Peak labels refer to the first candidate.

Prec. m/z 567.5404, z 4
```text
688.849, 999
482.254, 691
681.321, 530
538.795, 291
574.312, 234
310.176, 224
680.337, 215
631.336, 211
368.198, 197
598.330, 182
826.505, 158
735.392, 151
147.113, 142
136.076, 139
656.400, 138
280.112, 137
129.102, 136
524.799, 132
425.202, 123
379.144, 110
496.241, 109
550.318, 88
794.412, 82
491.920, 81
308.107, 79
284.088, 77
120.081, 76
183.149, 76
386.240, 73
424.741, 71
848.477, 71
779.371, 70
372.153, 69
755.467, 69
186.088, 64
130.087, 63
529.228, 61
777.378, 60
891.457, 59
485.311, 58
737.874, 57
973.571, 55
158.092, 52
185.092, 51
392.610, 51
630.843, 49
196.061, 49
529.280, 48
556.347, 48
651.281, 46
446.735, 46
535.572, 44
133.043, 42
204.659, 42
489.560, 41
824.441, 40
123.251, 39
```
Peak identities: y1-H2O = 129.102, y1-NH3 = 130.087, imm(Y) = 136.076, y1 = 147.113, internal AN-CO = 158.092, internal AN = 186.088, y2 = 310.176, b6^2 = 368.198, internal NAAD = 372.153, b7^2 = 424.741, y3 = 425.202, b8^2 = 482.254, b13^3 = 491.920, y4 = 496.241, b9^2 = 538.795, b10^2 = 574.312, b5 = 598.330, b11^2 = 631.336, b12-NH3^2 = 680.337, y6 = 681.321, b12^2 = 688.849, b6 = 735.392, y7-NH3 = 777.378, y7 = 794.412, b7 = 848.477, y8 = 891.457
Best hit: NREVVHIDIANDPLNAADYK - very strong
Formula: C98H155N29O33
Calculated monoisotopic mass: 2266.1342 Da
Backbone bonds with an ion: 14 of 19
From protein: Phosphatidylinositol transfer protein alpha isoform (LOC113494437, A0A7E5VJR5)
Position in protein: 141-160
Measured neutral mass: 2266.132 Da
Residues whose order the peaks leave open: N1-V5, N15-A16

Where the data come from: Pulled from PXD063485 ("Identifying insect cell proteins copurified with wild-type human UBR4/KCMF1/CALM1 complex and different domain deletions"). The sample derives from Trichoplusia ni. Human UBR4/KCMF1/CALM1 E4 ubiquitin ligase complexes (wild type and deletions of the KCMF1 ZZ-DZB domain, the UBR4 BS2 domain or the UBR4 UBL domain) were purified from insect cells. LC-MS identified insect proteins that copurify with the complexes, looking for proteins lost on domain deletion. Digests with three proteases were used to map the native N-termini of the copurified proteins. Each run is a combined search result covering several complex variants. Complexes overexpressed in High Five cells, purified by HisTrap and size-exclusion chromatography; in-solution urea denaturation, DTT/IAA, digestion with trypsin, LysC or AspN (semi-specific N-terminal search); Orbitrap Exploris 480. Recorded for this sample: strain: High Five cells; material: purified recombinant human UBR4/KCMF1/CALM1 complex with copurified insect proteins; extract: HisTrap affinity and size-exclusion purification. enzyme=trypsin. Tandem mass spectra were obtained on Orbitrap Exploris 480 by means of HCD fragmentation.